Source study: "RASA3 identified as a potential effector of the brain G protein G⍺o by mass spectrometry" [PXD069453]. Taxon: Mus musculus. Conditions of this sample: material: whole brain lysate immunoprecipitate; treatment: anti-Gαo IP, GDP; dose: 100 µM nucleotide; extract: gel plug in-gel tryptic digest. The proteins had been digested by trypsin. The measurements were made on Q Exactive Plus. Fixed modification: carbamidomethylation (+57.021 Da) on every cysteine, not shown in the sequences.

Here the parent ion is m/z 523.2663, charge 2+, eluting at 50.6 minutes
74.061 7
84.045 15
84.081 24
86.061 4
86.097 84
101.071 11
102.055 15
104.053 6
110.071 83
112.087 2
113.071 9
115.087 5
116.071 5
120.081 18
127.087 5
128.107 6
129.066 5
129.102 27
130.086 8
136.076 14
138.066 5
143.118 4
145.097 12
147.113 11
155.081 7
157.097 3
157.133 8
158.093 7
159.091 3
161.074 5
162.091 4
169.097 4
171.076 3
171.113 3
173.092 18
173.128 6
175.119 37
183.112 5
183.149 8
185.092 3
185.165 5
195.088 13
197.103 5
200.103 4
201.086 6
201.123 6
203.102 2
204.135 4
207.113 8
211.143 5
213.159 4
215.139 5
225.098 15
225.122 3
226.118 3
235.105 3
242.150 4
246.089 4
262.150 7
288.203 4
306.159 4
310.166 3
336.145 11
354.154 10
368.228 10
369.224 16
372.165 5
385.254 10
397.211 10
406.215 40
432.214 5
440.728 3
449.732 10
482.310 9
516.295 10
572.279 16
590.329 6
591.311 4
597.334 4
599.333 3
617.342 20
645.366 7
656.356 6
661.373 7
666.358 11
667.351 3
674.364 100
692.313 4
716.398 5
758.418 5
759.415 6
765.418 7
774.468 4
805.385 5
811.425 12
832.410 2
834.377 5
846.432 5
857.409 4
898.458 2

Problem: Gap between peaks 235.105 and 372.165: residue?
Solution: Observed 137.060, residue mass 137.059, matched to histidine (H).

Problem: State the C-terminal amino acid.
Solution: Arginine, R.

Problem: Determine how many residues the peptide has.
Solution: 9 residues long.

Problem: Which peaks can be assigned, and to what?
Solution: 674.36 = y6, 86.10 = imm L/I, 110.07 = imm H, 406.22 = y7^2, 175.12 = y1, 617.34 = y5, 120.08 = imm F, 225.10 = int SH, 195.09 = int HG, 811.43 = y7, 354.15 = b3-H2O, 397.21 = y7-H2O^2, 516.30 = y4, 449.73 = y8^2, 368.23 = y3-NH3, 385.25 = y3, 207.11 = a2, 183.15 = int PL-CO, 158.09 = y1-NH3, 74.06 = imm T, 104.05 = imm M, 656.36 = y6-H2O, 372.17 = b3, 211.14 = int PL, 197.10 = int SH-CO, 288.20 = y2, 599.33 = y5-H2O, 235.11 = b2, 440.73 = y8-H2O^2, 112.09 = imm R-NH3, 898.46 = y8

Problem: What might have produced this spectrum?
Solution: FSHGTMPLR
Confidence: confident
Other contenders: -

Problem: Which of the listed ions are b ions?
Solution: b2 and b3.

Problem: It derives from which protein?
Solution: Very-long-chain enoyl-CoA reductase (Tecr, Q9CY27), residues 151 to 159.

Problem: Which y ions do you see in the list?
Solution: y1, y2, y3, y4, y5, y6, y7 and y8.

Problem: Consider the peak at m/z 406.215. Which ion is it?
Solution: m/z 406.215 is due to y7^2, that is, the last 7 residues (HGTMPLR), charge 2+.